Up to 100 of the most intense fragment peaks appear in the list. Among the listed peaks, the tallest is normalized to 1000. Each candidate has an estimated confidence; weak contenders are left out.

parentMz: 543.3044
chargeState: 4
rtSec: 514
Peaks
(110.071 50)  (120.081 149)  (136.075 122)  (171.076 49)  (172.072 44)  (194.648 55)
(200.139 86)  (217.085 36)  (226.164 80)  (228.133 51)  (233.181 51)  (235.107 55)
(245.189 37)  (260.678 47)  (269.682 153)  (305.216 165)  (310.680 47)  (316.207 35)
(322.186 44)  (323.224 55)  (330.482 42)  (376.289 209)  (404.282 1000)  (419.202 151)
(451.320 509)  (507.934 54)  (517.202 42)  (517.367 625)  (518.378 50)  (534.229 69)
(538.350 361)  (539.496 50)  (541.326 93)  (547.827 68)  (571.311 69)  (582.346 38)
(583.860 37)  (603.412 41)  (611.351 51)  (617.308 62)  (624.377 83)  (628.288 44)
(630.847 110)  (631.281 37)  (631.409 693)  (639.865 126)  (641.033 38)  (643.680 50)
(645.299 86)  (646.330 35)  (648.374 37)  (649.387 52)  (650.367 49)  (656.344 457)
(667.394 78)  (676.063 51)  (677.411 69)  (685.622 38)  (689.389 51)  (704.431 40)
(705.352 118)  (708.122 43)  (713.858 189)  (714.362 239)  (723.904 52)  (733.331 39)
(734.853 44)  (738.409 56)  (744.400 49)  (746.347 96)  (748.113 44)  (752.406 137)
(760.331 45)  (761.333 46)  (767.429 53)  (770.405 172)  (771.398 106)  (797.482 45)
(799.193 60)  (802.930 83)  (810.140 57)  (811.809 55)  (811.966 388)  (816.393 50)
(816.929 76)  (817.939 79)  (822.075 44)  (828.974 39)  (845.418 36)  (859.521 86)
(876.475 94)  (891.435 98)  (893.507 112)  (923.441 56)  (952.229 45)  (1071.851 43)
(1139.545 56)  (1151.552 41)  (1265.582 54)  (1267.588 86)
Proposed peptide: (tmtpro)-VINIDFRDPEESK(tmtpro) (confidence 0.99)
Molecular formula: C84[13C]14H158N20[15N]4O30 | Monoisotopic mass: 2169.1927 Da | Error: -1.9 ppm | Matched intensity: 59% | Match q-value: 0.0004 | Organism: Homo sapiens
Peak identities: 120.081 -> imm(F), 200.139 -> internal IN-CO, 226.164 -> y1++, 228.133 -> internal IN, 260.678 -> y2-H2O++, 269.682 -> y2++, 305.216 -> cleaved tag, 376.289 -> a1, 404.282 -> b1, 419.202 -> internal DFR, 451.320 -> y1, 517.367 -> b2, 534.229 -> internal DFRD, 538.350 -> y2, 603.412 -> a3, 630.847 -> b8-NH3++, 631.409 -> b3, 649.387 -> y3-H2O, 650.367 -> y3-NH3, 656.344 -> y8++, 667.394 -> y3, 705.352 -> y9-NH3++, 713.858 -> y9++, 714.362 -> y9++ isotope, 752.406 -> b10++, 770.405 -> y10++, 816.929 -> b11++, 859.521 -> b5, 876.475 -> y5-NH3

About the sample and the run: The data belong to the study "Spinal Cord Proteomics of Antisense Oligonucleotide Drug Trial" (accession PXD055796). Sample origin: Homo sapiens. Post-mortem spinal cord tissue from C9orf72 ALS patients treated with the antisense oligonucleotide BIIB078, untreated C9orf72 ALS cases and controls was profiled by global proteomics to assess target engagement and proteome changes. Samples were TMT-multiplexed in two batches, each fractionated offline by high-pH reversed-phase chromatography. Conditions of this sample: run type: fraction series; material: spinal cord tissue; extract: high-pH reversed-phase peptide fraction; fraction: 86. Enzyme used for proteolysis: trypsin. Fragmentation: HCD; instrument: Orbitrap Astral.